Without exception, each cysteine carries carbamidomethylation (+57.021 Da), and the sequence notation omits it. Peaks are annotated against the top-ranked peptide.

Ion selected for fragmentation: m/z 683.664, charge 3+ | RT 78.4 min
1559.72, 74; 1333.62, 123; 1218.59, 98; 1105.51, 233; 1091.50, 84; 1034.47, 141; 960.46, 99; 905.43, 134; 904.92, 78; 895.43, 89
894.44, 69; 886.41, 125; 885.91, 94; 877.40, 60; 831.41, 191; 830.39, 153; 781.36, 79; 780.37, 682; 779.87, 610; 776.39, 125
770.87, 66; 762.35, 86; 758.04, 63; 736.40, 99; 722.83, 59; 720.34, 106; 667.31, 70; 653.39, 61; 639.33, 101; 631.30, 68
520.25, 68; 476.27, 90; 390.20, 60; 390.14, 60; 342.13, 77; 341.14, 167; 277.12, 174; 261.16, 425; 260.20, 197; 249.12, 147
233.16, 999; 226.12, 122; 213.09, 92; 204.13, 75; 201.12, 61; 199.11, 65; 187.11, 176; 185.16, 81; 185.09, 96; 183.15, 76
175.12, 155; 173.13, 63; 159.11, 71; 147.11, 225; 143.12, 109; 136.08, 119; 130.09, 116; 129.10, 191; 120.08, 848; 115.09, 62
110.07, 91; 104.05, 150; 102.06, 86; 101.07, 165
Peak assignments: 147.11 (y1 +K) | 260.20 (y2 +L) | 476.27 (y4 +SE) | 639.33 (y5 +Y) | 776.39 (y6 +H) | 905.43 (y7 +E) | 1034.47 (y8 +E) | 1105.51 (y9 +A) | 1218.59 (y10 +L) | 1333.62 (y11 +D) | 667.31 (y11++) | 779.87 (y13++ +PQ) | 830.39 (y14++ +T) | 261.16 (b2 +LF) | 390.20 (b3 +Q[Deamidated]) | 129.10 (y1-H2O) | 130.09 (y1-NH3) | 722.83 (y12-NH3++) | 770.87 (y13-H2O++) | 885.91 (y15-H2O++) | 233.16 (a2) | 199.11 (int. TP) | 226.12 (int. PQ) | 249.12 (int. FQ[Deamidated]-CO) | 277.12 (int. FQ[Deamidated]) | 341.14 (int. PQD) | 101.07 (Q immonium) | 102.06 (E immonium) | 110.07 (H immonium) | 120.08 (F immonium) | 136.08 (Y immonium) | 780.37 (y13++ isotope) | 886.41 (y15-H2O++ isotope)
Peptide: LFQ[Deamidated]TPQDLAEEHYSELK
Probability correct: 0.99
Mods: deamidation on Q3 | Molecular formula: C92H137N21O32 | Calculated monoisotopic mass: 2047.9739 Da | Intensity explained: 72% | Bonds covered: 13 of 16 | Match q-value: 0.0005 | Order not shown by the fragments: L1-F2, P5-Q6, S14-E15

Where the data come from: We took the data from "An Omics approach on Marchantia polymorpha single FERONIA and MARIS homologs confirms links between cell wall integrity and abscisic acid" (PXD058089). The sample under study is from Marchantia polymorpha. Recorded for this sample: run type: fraction series; material: thallus with rhizoids; pooled conditions: Tak-1, Tak-2, Mpfer-1, Mpmri-1; extract: strong cation exchange fractionation; fraction: SCX fraction 8. Proteins were cut into peptides with trypsin. Instrument and fragmentation method: Q Exactive Plus, HCD.